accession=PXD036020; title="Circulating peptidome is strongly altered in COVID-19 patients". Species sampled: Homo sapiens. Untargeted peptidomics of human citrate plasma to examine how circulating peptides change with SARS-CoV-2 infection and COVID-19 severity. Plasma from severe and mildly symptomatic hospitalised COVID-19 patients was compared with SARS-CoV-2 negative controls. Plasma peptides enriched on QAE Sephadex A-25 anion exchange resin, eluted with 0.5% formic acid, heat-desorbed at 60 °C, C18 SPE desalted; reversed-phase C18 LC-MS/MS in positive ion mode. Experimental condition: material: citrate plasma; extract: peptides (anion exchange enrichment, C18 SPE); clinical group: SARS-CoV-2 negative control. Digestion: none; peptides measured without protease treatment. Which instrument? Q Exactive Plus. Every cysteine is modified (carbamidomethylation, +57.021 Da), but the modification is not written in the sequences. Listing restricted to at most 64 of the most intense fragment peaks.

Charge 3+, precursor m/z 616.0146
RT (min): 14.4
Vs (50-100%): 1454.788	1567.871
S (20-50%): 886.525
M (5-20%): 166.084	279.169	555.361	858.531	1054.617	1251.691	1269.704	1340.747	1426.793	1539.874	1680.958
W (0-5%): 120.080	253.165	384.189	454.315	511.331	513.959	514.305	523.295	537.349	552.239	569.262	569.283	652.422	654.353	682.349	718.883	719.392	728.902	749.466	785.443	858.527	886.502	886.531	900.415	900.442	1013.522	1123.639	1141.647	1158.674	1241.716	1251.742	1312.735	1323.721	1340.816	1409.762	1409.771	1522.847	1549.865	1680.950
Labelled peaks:
ion	m/z
y1	166.084
y2	279.169
b4	454.315
b5	555.361
b7	749.466
b8	886.525
b10	1054.617
b11	1141.647
b12	1269.704
b13	1340.747
b14	1454.788
b15	1567.871
b16	1680.958
b2-NH3	253.165
b5-H2O	537.349
b11-H2O	1123.639
b12-H2O	1251.691
b13-NH3	1323.721
b15-H2O	1549.865
a8	858.531
a12	1241.716
a14	1426.793
a15	1539.874
int. PASQ	384.189
immonium F	120.080
First choice: LRAITPPHPASQANIIF [0.99]
Modified residues: none
Cleavages seen: 11 of 16
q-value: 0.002
Protein match: Fibulin-1 (FBLN1, P23142)
Protein positions: 618-634
Protein's organism: Homo sapiens
Order taken from the database: L1-I4, P9-A10